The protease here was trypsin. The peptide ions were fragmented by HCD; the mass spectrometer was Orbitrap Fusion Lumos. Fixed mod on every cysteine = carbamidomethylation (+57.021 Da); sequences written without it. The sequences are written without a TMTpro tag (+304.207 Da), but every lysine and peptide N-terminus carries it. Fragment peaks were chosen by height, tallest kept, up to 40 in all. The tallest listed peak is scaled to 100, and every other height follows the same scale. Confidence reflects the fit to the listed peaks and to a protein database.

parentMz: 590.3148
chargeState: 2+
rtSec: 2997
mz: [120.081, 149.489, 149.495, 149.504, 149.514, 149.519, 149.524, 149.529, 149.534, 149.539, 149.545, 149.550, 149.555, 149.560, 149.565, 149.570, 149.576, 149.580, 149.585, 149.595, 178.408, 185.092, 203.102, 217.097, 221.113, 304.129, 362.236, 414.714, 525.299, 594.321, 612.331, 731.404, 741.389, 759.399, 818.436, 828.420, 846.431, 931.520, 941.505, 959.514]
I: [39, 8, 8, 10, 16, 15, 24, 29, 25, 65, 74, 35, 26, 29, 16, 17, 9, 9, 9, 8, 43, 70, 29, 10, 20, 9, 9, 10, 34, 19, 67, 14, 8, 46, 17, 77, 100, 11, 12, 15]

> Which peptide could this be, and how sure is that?
#1 GYSFSLTT - very high

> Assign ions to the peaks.
120.081: imm. F, 203.102: y2-H2O, 221.113: y2, 362.236: b1, 525.299: b2, 594.321: b3-H2O, 612.331: b3, 731.404: a4, 741.389: b4-H2O, 759.399: b4, 818.436: a5, 828.420: b5-H2O, 846.431: b5, 931.520: a6, 941.505: b6-H2O, 959.514: b6

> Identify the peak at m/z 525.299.
The peak at m/z 525.299 is assigned to b2, which represents the first 2 residues (GY), charge 1+.

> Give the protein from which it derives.
Proteasome subunit alpha type-2 (PSMA2, P25787), residues 5 to 12.

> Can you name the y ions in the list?
y2.